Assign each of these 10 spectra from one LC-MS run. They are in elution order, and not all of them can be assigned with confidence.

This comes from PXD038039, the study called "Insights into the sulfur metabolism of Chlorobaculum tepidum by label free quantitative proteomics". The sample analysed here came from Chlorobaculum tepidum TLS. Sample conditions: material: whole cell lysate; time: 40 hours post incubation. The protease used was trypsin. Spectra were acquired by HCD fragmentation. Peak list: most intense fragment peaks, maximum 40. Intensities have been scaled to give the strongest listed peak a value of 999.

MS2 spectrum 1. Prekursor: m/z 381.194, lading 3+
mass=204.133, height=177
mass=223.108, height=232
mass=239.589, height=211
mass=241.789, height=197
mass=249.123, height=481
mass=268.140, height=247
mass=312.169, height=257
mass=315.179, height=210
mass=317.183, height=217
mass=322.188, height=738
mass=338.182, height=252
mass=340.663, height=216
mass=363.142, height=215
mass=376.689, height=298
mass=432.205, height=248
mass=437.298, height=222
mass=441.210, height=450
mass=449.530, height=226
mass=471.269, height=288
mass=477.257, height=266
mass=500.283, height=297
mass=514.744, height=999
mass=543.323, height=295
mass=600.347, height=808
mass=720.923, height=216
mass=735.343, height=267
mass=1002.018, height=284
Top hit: IFEEEYRR
Assignment confidence: strong
Mods: none
Formula: C51H76N14O16
Theoretical neutral mass: 1140.5564 Da
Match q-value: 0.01
Protein: Type III restriction system endonuclease (res, Q8KDY3)
Protein's organism: Chlorobaculum tepidum
Peak identities:
mz,ion
312.169,y(4)^2
376.689,y(5)^2
441.210,y(6)^2
514.744,y(7)^2
477.257,y(3)-NH3
735.343,y(5)-NH3
432.205,y(6)-H2O^2

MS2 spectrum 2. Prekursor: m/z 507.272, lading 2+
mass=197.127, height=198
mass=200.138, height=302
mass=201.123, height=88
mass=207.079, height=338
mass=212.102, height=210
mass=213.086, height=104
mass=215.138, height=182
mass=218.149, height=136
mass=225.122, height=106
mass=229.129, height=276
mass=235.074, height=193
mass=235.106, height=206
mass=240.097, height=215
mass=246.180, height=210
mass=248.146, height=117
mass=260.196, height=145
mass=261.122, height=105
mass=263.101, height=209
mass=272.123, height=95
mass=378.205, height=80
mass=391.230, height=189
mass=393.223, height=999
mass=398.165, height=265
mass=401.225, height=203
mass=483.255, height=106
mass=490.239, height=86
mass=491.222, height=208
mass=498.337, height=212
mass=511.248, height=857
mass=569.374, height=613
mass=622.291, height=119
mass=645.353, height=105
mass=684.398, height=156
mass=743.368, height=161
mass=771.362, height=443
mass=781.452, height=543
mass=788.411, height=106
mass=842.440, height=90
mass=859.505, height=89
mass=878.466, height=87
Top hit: not identified

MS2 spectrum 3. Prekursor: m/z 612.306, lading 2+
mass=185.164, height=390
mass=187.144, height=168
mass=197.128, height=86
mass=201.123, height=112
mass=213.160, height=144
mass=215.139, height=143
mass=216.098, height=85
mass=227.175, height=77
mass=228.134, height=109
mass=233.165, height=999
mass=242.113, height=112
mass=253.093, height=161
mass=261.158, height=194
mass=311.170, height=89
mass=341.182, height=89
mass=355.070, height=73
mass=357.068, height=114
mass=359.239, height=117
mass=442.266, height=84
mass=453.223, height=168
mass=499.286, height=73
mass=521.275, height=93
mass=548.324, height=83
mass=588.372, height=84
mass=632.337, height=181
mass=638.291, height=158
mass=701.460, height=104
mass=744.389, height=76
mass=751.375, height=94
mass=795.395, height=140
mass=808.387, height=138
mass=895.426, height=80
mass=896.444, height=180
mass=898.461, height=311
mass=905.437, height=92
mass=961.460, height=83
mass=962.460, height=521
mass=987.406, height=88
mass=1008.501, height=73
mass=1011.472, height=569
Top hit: no confident match

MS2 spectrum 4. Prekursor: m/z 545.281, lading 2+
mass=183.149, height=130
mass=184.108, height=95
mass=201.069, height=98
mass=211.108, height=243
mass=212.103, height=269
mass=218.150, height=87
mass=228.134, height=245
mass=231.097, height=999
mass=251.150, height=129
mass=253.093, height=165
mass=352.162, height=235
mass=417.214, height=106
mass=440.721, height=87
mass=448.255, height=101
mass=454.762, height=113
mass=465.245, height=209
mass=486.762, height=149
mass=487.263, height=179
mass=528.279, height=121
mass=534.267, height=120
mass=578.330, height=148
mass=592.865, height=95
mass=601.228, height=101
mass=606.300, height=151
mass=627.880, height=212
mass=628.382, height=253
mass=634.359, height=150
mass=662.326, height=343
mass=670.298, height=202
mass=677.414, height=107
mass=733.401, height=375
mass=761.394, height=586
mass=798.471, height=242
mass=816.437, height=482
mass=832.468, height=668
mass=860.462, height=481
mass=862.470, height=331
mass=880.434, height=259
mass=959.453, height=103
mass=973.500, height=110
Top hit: unknown

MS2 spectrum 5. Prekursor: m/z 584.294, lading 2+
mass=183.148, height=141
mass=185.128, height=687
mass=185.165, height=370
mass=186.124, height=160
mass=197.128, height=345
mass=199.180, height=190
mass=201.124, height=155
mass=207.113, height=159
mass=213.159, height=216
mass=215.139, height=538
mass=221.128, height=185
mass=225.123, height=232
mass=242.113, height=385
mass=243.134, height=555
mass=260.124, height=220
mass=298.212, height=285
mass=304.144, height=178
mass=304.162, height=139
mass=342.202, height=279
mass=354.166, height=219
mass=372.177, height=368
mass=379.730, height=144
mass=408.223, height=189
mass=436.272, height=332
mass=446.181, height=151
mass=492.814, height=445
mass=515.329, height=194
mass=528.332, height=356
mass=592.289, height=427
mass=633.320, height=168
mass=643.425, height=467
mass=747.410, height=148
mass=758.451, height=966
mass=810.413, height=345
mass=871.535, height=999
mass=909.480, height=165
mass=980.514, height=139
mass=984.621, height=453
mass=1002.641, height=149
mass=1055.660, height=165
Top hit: unassigned

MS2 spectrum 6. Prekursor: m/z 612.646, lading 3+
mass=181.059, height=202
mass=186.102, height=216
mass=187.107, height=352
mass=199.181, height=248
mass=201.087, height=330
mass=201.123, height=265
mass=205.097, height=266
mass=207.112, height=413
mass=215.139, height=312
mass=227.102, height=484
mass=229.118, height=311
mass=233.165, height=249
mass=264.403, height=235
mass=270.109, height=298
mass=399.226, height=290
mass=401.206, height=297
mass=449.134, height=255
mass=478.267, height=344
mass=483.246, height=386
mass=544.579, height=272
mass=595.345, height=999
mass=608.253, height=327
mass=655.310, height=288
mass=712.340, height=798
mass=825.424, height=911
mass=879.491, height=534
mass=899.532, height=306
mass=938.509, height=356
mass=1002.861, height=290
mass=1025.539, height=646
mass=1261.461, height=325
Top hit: unassigned
Seems to contain ions of: AESLLQDFFR/2 at m/z 613.31, with b(2) 201.087, b(4) 401.206, y(5) 712.340, y(6) 825.424, y(7) 938.509, y(8) 1025.539

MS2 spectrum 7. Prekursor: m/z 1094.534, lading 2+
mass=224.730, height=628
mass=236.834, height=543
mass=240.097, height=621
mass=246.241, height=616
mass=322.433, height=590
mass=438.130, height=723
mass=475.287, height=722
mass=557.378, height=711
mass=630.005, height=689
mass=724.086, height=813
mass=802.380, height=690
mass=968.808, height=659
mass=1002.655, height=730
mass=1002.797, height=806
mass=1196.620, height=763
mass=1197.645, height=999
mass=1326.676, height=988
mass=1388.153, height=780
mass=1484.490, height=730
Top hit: none found

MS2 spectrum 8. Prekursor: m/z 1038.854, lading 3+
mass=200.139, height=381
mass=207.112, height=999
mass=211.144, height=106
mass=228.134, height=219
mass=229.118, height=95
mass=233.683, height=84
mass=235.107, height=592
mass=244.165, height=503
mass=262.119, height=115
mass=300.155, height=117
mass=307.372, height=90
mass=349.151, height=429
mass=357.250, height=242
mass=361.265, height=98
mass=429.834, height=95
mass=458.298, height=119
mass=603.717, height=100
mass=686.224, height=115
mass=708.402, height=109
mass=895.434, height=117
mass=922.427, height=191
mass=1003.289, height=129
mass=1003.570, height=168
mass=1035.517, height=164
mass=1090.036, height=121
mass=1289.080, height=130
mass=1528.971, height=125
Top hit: no confident match

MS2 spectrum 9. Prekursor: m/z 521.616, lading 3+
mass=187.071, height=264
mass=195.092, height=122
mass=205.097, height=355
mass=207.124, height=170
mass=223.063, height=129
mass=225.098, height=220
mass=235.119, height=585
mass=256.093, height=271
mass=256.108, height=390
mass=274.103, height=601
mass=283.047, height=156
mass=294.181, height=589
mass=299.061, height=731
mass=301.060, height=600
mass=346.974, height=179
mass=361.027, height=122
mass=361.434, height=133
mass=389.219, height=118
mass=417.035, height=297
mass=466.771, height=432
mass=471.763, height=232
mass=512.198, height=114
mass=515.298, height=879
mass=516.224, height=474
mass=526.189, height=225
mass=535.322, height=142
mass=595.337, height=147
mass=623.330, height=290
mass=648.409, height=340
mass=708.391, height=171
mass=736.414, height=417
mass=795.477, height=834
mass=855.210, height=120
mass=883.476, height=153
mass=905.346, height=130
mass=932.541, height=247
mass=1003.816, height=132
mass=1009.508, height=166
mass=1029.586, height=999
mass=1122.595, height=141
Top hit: no peptide assigned

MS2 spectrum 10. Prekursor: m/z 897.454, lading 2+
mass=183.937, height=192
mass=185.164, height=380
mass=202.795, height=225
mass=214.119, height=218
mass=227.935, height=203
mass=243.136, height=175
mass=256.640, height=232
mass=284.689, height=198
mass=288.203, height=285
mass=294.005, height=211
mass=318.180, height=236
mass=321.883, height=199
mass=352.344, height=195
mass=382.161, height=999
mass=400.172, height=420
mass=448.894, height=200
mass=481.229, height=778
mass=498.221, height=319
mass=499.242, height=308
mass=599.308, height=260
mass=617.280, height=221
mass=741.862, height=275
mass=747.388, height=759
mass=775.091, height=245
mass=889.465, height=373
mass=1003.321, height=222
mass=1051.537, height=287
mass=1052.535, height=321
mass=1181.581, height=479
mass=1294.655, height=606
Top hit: no peptide assigned